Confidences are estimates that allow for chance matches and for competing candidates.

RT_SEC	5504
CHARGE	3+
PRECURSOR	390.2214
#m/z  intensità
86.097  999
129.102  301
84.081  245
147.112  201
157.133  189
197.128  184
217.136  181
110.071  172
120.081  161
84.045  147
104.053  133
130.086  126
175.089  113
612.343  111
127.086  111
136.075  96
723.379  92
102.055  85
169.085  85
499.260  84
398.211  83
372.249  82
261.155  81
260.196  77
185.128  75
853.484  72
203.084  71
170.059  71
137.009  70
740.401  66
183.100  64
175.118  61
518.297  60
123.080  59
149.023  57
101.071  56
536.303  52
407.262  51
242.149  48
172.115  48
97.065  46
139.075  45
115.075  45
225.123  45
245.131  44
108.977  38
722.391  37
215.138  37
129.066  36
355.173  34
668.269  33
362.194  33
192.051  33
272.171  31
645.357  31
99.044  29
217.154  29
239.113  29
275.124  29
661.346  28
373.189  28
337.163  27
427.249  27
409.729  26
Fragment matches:
147.112  y1+
261.155  y2+
398.211  y3+
499.260  y4+
612.343  y5+
740.401  y6+
853.484  y7+
427.249  y7++
185.128  b2+
129.102  y1-H2O+
130.086  y1-NH3+
722.391  y6-H2O+
723.379  y6-NH3+
362.194  y6-NH3++
157.133  a2+
175.089  int AM-CO
197.128  int LT-H2O
203.084  int AM
215.138  int LT
217.136  int ML-CO
239.113  int TH
242.149  int LQ
245.131  int ML
373.189  int MLQ
84.045  immonium Q-NH3
84.081  immonium K-NH3
86.097  immonium L/I
101.071  immonium Q
104.053  immonium M
110.071  immonium H
Call: LAMLQLTHNK (confident, 99%)
Mods: none
Calculated mass: 1167.6434 Da
Error: -0.9 ppm
Explained intensity: 68%
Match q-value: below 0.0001

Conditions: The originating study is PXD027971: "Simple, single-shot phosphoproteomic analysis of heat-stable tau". Species in the dataset: Macaca mulatta and Rattus norvegicus. The study develops an antibody-free, single-shot LC-MS/MS method to profile phosphorylation across the whole heat-stable tau protein, first in young versus aged rat frontal cortex and then in rhesus macaque prefrontal cortex. Macaques of different ages, young (<18 years) and aged (>18 years), including an aged animal with known low tau phosphorylation, were analysed. Each sample was run as total lysate and after TiO2 phosphopeptide enrichment, using either DTT or TCEP reduction. The sample: material: dorsolateral prefrontal cortex; time: 28.6 years of age; age group: aged; extract: heat-stable fraction, total lysate (unenriched). Peptides were produced with trypsin as the protease. The measurements were made on Q Exactive.